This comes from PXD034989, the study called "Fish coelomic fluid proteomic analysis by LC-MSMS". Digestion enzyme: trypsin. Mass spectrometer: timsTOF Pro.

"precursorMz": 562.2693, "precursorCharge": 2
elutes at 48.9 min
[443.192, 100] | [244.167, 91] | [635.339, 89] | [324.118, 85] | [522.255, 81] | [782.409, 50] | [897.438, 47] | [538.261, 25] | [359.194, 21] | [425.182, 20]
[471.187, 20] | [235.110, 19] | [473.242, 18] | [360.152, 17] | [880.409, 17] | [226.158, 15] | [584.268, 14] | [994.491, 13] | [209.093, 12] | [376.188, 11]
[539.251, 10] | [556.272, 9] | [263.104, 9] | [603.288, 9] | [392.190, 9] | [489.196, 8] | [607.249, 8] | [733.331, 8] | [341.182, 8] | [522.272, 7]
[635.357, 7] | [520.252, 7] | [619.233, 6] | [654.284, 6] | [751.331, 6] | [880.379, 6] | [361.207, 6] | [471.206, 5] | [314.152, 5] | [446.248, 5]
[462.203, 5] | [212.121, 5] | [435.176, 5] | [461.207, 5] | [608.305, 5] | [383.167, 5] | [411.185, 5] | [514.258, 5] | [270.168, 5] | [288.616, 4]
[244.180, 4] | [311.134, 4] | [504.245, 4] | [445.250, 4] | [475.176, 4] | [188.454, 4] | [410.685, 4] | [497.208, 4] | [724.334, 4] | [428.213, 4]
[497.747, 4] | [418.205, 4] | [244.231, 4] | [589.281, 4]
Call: EPDFLYDPK
Match probability: 95%
Mods: none
Elemental formula: C53H74N10O17
Monoisotopic mass: 1122.5233 Da
Precursor mass error: +0.6 ppm
Share of listed intensity explained: 65%
Bonds covered: 7 of 8
Precursor neutral mass: 1122.524 Da
Annotated peaks: 209.093 (b2-H2O), 226.158 (y2-H2O), 235.110 (DF-CO internal), 244.167 (y2), 263.104 (DF internal), 324.118 (b3-H2O), 341.182 (y3-H2O), 359.194 (y3), 376.188 (DFL internal), 461.207 (a4), 471.187 (b4-H2O), 473.242 (PDFL internal), 489.196 (b4), 497.747 (y8²⁺), 504.245 (y4-H2O), 522.255 (y4), 539.251 (DFLY internal), 584.268 (b5-H2O), 635.339 (y5), 751.331 (PDFLYD internal), 782.409 (y6), 880.379 (b7), 880.409 (y7-NH3), 897.438 (y7), 994.491 (y8)